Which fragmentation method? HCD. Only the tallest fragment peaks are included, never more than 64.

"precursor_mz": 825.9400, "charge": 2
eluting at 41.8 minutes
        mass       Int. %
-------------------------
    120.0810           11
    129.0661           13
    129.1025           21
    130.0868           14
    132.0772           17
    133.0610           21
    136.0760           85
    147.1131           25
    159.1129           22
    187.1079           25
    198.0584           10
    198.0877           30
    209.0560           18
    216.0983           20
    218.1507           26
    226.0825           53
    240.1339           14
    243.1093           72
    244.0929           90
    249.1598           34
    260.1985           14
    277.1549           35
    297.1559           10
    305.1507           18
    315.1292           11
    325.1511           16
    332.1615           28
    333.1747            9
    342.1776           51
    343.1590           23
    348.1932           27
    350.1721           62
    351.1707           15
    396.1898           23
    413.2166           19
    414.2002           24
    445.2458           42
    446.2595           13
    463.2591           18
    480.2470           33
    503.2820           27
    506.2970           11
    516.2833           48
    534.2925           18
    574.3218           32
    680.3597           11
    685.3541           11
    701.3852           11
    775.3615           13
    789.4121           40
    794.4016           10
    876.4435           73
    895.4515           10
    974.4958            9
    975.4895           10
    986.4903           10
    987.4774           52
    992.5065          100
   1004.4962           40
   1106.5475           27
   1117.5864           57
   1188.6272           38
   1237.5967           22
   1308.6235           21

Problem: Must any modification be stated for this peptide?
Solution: The answer is no.

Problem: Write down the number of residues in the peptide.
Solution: Number of residues: 16.

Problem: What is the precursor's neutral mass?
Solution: 1649.865 Da = 2 × (m/z − 1.00728).

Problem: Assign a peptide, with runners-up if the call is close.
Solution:
* SVYLAIQSSQAGGELK | very strong

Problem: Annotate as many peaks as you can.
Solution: y1 +K at 147.11, y2 +L at 260.20, y4 +GE at 446.26, y5 +G at 503.28, y6 +A at 574.32, y8 +SQ at 789.41, y9 +S at 876.44, y10 +Q at 1004.50, y11 +I at 1117.59, y12 +A at 1188.63, b2 +SV at 187.11, b3 +Y at 350.17, b4 +L at 463.26, b5 +A at 534.29, y1-H2O at 129.10, y1-NH3 at 130.09, y7-NH3 at 685.35, y10-H2O at 986.49, y10-NH3 at 987.48, b3-H2O at 332.16, b4-H2O at 445.25, b5-H2O at 516.28, a2 at 159.11, a5 at 506.30, int(AG) at 129.07, int(QS-H2O) at 198.09, int(QS) at 216.10, int(GGE-H2O) at 226.08, int(GGE) at 244.09, int(YL-CO) at 249.16, int(YL) at 277.15, int(AGGE) at 315.13, int(YLA) at 348.19, immonium Y at 136.08

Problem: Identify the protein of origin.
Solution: Host cell factor 1 (HCFC1, P51610), residues 1924 to 1939.